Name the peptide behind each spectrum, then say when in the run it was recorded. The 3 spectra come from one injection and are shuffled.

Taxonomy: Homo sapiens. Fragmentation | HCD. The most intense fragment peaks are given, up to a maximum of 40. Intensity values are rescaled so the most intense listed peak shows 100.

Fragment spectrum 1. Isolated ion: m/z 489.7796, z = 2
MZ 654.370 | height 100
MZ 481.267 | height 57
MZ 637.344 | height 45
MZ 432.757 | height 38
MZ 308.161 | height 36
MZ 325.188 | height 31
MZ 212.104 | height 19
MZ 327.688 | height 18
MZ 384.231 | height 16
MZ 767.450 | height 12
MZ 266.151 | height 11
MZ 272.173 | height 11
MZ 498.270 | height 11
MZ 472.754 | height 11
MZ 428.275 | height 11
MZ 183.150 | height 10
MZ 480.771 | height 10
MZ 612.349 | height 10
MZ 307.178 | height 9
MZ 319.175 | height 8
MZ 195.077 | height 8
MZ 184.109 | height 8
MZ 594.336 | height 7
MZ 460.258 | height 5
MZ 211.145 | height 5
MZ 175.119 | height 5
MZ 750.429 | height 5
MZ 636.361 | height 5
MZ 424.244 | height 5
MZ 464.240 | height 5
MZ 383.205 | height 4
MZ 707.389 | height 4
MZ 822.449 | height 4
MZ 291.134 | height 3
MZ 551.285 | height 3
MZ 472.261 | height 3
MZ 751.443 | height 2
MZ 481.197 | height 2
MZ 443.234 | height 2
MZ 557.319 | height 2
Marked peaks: y1 175.119, int(PL-CO) 183.150, a2 184.109, b2-NH3 195.077, int(PL) 211.145, b2 212.104, y2 272.173, b3-H2O 307.178, b3-NH3 308.161, y5-NH3++ 319.175, b3 325.188, y5++ 327.688, int(PER) 383.205, y6++ 384.231, y7-NH3++ 424.244, y3 428.275, y7++ 432.757, prec-H2O++ 480.771, prec-NH3++ 481.267, b5 551.285, y4 557.319, y5-H2O 636.361, y5-NH3 637.344, y5 654.370, b6 707.389, y6-NH3 750.429, y6 767.450
Interpretation: NPLPERPR (prob. 99%)
RT (min): 37.7

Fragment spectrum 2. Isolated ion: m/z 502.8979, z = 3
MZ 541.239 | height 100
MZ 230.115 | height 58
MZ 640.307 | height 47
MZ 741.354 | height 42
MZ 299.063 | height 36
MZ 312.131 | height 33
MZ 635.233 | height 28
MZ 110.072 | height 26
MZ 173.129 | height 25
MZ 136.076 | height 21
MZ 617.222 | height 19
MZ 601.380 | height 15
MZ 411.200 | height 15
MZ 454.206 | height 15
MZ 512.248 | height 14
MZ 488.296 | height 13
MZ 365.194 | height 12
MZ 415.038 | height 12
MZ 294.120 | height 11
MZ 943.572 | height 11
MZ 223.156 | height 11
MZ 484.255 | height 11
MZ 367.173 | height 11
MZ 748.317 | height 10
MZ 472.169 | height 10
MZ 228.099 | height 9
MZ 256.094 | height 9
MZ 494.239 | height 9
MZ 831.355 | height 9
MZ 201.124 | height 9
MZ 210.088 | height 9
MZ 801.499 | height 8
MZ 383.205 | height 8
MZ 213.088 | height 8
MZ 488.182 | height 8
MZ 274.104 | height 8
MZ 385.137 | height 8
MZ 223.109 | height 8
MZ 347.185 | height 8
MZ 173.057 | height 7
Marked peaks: imm(H) 110.072, imm(Y) 136.076, b2 173.057, int(TV-CO) 173.129, int(TV) 201.124, y2-NH3 213.088, y2 230.115, b3-H2O 256.094, b3 274.104, int(SSH-H2O) 294.120, int(SSH) 312.131, y3 367.173, b4-H2O 385.137, int(VSSH) 411.200, y4 454.206, b5-H2O 472.169, y5 541.239, b6-H2O 635.233, y6 640.307, y7 741.354, b7-H2O 748.317
Interpretation: DGTESYLTVSSHPN (prob. 99%)
RT (min): 39.6

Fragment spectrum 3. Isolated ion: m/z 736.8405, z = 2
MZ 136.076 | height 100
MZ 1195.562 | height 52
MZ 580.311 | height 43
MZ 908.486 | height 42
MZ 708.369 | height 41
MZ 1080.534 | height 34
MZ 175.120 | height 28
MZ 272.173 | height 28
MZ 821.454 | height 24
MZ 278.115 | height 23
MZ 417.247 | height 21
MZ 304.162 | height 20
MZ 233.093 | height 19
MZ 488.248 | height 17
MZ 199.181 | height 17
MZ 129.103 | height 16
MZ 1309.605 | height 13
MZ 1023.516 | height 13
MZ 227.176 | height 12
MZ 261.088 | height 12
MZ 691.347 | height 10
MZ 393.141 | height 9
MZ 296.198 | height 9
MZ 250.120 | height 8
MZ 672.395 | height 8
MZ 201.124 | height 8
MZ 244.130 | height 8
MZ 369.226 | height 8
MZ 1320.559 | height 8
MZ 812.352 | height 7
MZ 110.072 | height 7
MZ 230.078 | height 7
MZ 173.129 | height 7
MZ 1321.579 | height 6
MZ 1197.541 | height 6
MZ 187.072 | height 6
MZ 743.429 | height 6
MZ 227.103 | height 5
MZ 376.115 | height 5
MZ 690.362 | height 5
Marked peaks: imm(Y) 136.076, int(SL-CO) 173.129, y1 175.120, int(SL) 201.124, int(ND) 230.078, a2 250.120, b2-NH3 261.088, b2 278.115, y2 304.162, b3-NH3 376.115, b3 393.141, y3 417.247, y4 580.311, y5-H2O 690.362, y5-NH3 691.347, y5 708.369, y6 821.454, y7 908.486, y8 1023.516, y9 1080.534, y10 1195.562, y11 1309.605
Interpretation: YNDGDSLQYIER (prob. 99%)
RT (min): 51.1